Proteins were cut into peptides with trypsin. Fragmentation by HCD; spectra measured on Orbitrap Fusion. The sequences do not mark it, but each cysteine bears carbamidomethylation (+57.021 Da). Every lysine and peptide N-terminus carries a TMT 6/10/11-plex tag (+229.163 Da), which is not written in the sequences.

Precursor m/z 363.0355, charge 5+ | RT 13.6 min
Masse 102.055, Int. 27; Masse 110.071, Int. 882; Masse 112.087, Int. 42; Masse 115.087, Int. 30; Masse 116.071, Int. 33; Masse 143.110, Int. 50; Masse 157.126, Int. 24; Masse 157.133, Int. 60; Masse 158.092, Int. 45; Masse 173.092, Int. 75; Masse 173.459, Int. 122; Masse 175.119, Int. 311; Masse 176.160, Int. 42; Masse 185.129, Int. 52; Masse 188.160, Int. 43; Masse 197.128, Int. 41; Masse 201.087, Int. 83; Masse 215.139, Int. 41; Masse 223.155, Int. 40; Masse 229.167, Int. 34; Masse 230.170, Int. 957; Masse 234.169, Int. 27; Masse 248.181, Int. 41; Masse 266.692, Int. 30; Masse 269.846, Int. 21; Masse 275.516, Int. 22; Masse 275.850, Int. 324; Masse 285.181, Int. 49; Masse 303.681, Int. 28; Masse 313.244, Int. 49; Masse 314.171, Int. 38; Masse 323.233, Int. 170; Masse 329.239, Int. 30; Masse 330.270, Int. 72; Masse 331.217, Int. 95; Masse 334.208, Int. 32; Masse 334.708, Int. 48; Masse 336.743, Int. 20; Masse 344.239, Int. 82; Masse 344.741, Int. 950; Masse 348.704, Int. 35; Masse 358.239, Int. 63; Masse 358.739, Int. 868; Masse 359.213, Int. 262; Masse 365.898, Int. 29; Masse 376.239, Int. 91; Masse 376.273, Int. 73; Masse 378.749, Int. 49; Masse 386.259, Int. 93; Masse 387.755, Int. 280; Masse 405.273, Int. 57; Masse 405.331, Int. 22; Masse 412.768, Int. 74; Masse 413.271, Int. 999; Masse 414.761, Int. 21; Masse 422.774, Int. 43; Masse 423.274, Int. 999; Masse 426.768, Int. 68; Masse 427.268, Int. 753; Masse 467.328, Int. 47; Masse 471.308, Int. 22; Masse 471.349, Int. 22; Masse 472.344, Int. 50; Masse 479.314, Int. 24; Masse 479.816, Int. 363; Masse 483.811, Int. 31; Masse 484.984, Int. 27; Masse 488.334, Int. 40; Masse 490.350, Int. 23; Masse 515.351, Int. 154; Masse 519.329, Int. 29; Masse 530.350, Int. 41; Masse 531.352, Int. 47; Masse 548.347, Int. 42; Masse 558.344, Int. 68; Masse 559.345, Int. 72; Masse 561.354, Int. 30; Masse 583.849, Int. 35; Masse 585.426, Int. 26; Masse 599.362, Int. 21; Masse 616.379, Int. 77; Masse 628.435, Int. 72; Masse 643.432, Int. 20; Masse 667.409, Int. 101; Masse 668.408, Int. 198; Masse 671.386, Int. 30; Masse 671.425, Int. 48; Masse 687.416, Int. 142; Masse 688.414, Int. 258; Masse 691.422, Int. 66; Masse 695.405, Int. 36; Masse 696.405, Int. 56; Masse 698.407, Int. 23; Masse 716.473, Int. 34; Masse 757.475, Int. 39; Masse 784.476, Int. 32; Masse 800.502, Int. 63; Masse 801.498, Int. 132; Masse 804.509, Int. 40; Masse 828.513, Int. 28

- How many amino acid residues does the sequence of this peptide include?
  The peptide is 9 residues long.

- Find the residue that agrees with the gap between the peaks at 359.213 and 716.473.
  The gap amounts to 357.260; the matching residue is lysine (K) with a TMT 6/10/11-plex tag at residue mass 357.258.

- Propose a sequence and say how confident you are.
  EKHLAEIKR (almost certain, 99%)

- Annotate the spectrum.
  102.06 [immonium E], 110.07 [immonium H], 112.09 [immonium R-NH3], 157.13 [internal-LA-CO], 158.09 [y1-NH3], 173.09 [internal-AE-CO], 175.12 [y1], 185.13 [internal-LA], 201.09 [internal-AE], 230.17 [cleaved tag], 266.69 [y2++], 285.18 [b3+++], 314.17 [internal-LAE], 323.23 [y3++], 331.22 [a1], 358.74 [b2++], 359.21 [b1], 365.90 [y7+++], 378.75 [y4-H2O++], 387.76 [y4++], 414.76 [y5-NH3++], 423.27 [y5++], 427.27 [b3++], 471.35 [internal-IK], 479.82 [y6++], 483.81 [b4++], 484.98 [y8+++], 515.35 [y2-NH3], 519.33 [b5++], 548.35 [y7++], 583.85 [b6++], 628.44 [y3-NH3], 671.43 [internal-AEIK], 716.47 [b2], 757.48 [y4-NH3], 828.51 [y5-NH3]

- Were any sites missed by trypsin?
  2 left uncut: after K2 and K8.

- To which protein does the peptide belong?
  Tumor protein D52 (TPD52, P55327), residues 101 to 109.